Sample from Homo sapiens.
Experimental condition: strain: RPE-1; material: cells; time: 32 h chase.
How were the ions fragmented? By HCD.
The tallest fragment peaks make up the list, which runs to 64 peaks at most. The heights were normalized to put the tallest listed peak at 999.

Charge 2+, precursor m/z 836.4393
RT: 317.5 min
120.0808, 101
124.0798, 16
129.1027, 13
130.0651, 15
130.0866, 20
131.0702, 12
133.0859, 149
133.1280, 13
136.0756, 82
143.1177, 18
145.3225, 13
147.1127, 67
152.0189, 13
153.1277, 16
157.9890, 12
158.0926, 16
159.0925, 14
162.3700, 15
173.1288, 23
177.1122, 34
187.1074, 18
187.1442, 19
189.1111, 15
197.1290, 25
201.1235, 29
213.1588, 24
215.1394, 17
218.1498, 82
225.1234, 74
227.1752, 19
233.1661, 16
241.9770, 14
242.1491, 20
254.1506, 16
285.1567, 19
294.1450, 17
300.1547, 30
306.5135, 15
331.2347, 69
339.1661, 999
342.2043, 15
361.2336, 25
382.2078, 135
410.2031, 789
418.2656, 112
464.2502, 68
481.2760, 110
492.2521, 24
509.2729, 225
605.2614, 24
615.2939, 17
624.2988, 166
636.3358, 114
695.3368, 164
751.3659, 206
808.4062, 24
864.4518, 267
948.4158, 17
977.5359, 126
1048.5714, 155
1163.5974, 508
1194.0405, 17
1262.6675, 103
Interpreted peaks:
y(1)	147.11
y(2)	218.15
y(3)	331.23
y(4)	418.27
y(6)	636.34
y(7)	751.37
y(8)	864.45
y(9)	977.54
y(10)	1048.57
y(11)	1163.60
y(12)	1262.67
b(2)	225.12
b(3)	339.17
b(4)	410.20
b(5)	509.27
b(6)	624.30
b(7)	695.34
y(1)-H2O	129.10
y(1)-NH3	130.09
y(2)-NH3	201.12
a(2)	197.13
a(4)	382.21
a(5)	481.28
int(LI)	227.18
int(NAV)	285.16
int(DAL)	300.15
int(LID)	342.20
Best match: [Gln->pyro-Glu]-QLNAVDALIDSMSLAK - 99%
PTMs: cyclisation to pyroglutamate on the N-terminus
Elemental formula: C72H122N18O25S
Precursor mass error: +5.5 ppm
Backbone bonds with an ion: 13 of 15
Neutral mass: 1670.864 Da